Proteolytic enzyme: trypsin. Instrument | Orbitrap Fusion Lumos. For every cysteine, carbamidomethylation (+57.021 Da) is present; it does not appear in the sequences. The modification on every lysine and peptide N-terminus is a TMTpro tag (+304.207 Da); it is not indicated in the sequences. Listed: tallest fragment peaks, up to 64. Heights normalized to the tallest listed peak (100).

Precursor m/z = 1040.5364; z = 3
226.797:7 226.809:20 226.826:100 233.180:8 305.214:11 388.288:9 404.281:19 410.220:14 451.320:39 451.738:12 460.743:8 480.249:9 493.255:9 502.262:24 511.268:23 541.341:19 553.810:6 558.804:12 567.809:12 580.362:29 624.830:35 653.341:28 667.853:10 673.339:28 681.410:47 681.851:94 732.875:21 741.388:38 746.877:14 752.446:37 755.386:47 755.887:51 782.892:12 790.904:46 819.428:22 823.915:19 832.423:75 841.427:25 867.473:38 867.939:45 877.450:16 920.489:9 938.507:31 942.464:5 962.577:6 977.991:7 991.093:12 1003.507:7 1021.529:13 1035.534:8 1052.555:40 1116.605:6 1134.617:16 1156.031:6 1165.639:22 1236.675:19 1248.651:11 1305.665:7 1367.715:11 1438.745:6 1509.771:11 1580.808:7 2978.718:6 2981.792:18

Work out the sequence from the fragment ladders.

Precursor (3+) at m/z 1040.5364: neutral mass 3118.587 Da.

y series (read from the C-terminus; start 19.018, water plus a proton):
y1 451.320: +432.302 = K(+304.21)
y2 580.362: +129.042 = E
y3 681.410: +101.048 = T
y4 752.446: +71.036 = A
y5 867.473: +115.027 = D
y6 938.507: +71.034 = A
y7 1052.555: +114.048 = N
y8 1165.639: +113.084 = L/I
y9 1236.675: +71.036 = A
y10 1367.715: +131.040 = M
y11 1438.745: +71.030 = A
Gap from the last y ion to MH+: 1680.85 = a gap (residues unknown)

b-ion series, N-terminus onward, starting at 1.007 (a proton):
b1 404.281: +403.274 = V with the terminal +304.21
b2 541.341: +137.060 = H
b4 819.428: +278.087 = possibly D + Y, or M + M(+15.99) (order not shown)
b6 1021.529: +202.101 = perhaps T + T
b7 1134.617: +113.088 = L/I
b8 1248.651: +114.034 = N
b9 1305.665: +57.014 = G
b11 1509.771: +204.106 = possibly F + G (order not shown)
b12 1580.808: +71.037 = A

From b 1580.808, y 1438.745 and the neutral mass: 101.05 = T

From these steps alone: VH[gap 278.087][gap 202.101]LNG[gap 204.106]ATAMALNADATEK. L stands for leucine or isoleucine, which have the same mass.

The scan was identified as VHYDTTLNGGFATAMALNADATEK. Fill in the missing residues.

YD weighs 278.090, for the gap of 278.087.
TT weighs 202.095, for the gap of 202.101.
GF weighs 204.090, for the gap of 204.106.
Peptide mass: 3118.589 Da (calculated).

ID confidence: secure, 99%
Peak assignments: 681.851 [b10++]; 832.423 [b13-H2O++]; 755.887 [b11++ iso1]; 681.410 [y3]; 755.386 [b11++]; 790.904 [b12++]; 867.939 [b14-H2O++]; 1052.555 [y7]; 451.320 [y1]; 867.473 [y5]; 752.446 [y4]; 624.830 [b8++]; 938.507 [y6]; 580.362 [y2]; 653.341 [b9++]; 673.339 [b10-NH3++]; 841.427 [b13++]; 502.262 [b6-H2O++]; 511.268 [b6++]; 819.428 [b4]; 1165.639 [y8]; 404.281 [b1]; 1236.675 [y9]; 541.341 [b2]; 1134.617 [b7]; 746.877 [b11-NH3++]; 410.220 [b4++]; 1021.529 [b6]; 558.804 [b7-H2O++]; 451.738 [b5-H2O++]; 567.809 [b7++]; 305.214 [intact tag]; 1367.715 [y10]; 1248.651 [b8]; 1509.771 [b11]; 460.743 [b5++]; 1035.534 [y7-NH3]; 977.991 [b16++]; 1003.507 [b6-H2O]; 1580.808 [b12]; 1305.665 [b9]; 1116.605 [b7-H2O]; 1438.745 [y11]; 942.464 [b15++]